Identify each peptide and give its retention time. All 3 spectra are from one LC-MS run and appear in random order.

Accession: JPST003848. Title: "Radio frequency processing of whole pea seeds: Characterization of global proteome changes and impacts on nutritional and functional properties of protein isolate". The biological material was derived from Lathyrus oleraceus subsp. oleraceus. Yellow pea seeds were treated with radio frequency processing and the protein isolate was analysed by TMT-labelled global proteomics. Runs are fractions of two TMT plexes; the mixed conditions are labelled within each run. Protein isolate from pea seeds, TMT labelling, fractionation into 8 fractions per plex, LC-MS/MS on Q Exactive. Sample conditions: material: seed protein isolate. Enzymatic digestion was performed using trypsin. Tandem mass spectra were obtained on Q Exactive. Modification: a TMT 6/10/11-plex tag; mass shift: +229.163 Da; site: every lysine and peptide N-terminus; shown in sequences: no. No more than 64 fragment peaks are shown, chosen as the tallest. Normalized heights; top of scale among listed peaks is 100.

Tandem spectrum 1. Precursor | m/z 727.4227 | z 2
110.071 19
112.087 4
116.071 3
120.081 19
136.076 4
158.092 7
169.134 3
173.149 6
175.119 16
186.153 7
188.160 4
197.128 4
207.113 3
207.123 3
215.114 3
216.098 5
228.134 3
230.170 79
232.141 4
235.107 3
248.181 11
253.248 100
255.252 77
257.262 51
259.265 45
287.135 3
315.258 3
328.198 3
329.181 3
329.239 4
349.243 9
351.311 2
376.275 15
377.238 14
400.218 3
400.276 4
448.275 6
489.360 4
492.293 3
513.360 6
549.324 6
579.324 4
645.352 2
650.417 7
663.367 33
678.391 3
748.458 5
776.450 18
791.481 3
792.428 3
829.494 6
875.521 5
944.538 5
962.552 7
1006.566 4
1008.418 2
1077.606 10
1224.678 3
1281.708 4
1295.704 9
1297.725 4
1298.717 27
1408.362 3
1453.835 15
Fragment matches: 175.119 y1 +R, 232.141 y2 +G, 492.293 y4 +FL, 579.324 y5 +S, 678.391 y6 +V, 791.481 y7 +L, 1006.566 y9 +TN, 1077.606 y10 +A, 377.238 b1 +F, 448.275 b2 +A, 549.324 b3 +T, 663.367 b4 +N, 776.450 b5 +L, 875.521 b6 +V, 962.552 b7 +S, 158.092 y1-NH3, 215.114 y2-NH3, 328.198 y3-NH3, 645.352 b4-H2O, 944.538 b7-H2O, 349.243 a1, 748.458 a5, 1453.835 p, 287.135 int. ATN, 329.181 int. TNL, 400.218 int. ATNL, 112.087 immonium R-NH3, 120.081 immonium F, 230.170 intact tag
Top candidate: FATNLVSFLGR
Reliability: very strong, 99%
Other candidates: none
RT (min): 76.2

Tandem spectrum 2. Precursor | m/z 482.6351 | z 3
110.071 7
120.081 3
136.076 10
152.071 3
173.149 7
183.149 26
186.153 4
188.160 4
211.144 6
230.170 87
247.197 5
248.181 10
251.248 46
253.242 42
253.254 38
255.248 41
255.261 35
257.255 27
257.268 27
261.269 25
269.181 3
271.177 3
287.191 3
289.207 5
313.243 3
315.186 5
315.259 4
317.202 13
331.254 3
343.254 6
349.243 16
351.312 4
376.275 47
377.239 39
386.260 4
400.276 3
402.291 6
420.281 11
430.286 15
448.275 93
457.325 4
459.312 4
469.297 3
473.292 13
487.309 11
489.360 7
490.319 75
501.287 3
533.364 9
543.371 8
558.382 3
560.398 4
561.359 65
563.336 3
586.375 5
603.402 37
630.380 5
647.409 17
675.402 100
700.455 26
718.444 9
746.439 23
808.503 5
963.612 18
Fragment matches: 376.275 y1 +K, 490.319 y2 +N, 603.402 y3 +L, 700.455 y4 +P, 377.239 b1 +F, 448.275 b2 +A, 561.359 b3 +L, 675.402 b4 +N, 746.439 b5 +A, 473.292 y2-NH3, 586.375 y3-NH3, 349.243 a1, 420.281 a2, 533.364 a3, 647.409 a4, 718.444 a5, 183.149 int. PL-CO, 211.144 int. PL, 120.081 immonium F, 230.170 intact tag
Top candidate: FALNAPLNK
Reliability: very strong, 99%
Other candidates: none
RT (min): 58.8

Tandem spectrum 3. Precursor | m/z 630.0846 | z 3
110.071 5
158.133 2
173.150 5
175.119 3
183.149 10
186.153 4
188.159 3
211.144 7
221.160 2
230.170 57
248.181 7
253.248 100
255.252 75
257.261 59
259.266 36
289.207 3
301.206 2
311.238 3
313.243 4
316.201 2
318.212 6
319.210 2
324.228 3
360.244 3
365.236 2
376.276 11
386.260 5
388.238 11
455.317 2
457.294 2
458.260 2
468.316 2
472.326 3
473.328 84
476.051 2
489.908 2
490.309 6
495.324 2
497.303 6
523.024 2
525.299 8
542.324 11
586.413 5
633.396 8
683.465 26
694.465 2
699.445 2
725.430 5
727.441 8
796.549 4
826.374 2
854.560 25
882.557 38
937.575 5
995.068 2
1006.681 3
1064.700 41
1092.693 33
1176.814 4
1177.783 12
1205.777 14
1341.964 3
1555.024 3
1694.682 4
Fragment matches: 376.276 y1 +K, 473.328 y2 +P, 586.413 y3 +L, 683.465 y4 +P, 796.549 y5 +L, 455.317 y6^2+ +L, 1006.681 y7 +P, 388.238 b2 +SA, 525.299 b3 +H, 882.557 b4 +K, 490.309 b5^2+ +P, 1092.693 b6 +L, 1205.777 b7 +L, 1555.024 y10-NH3, 289.207 a1, 360.244 a2, 497.303 a3, 854.560 a4, 1064.700 a6, 1177.783 a7, 324.228 int. PLL, 110.071 immonium H, 230.170 intact tag
Top candidate: SAHKPLLPLPK
Reliability: very strong, 99%
Other candidates: none
RT (min): 47.1